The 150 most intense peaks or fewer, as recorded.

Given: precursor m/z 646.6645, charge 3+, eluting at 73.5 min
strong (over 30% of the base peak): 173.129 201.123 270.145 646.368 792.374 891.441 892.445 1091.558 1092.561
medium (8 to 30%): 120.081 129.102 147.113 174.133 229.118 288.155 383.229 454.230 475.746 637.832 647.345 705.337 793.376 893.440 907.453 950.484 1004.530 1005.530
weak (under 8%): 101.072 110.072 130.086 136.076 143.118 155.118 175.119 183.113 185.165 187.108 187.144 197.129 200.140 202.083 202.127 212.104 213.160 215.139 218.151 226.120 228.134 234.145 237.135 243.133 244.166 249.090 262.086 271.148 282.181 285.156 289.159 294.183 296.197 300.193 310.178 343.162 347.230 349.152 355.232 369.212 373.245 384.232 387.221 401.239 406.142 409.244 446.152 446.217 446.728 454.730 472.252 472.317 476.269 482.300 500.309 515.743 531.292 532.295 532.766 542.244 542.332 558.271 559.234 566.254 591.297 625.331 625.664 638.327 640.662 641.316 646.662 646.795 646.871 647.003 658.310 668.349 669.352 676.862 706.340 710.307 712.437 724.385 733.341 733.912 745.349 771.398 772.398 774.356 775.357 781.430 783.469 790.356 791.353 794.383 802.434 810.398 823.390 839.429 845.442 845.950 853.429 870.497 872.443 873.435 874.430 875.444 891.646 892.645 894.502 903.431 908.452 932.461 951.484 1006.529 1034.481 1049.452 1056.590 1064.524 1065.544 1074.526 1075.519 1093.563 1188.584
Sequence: M[+15.9949]TSHLFGLKPNDTVSFK (99%)
Molecular formula: C87H136N22O26S
Matched intensity: 13%
Bonds covered: 9 of 16
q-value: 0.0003
Measured neutral mass: 1936.972 Da
Ions assigned:
imm(H)	110.072
imm(F)	120.081
y1-H2O	129.102
y1-NH3	130.086
y1	147.113
b2	249.090
y2	294.183
y8^2	454.230
y8^2+i	454.730
precursor-CH4SO^3	625.331
precursor-CH4SO^3+i	625.664
precursor-H2O^3	640.662
precursor^3	646.662
y12-NH3^2	668.349
y12^2	676.862
a6	705.337
a6+i	706.340
b6	733.341
b7	790.356
y7	810.398
y15^2	845.442
y15^2+i	845.950
a8	875.444
b8	903.431
y8	907.453
y8+i	908.452

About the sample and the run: The protease here was trypsin. Fragmentation mode: HCD.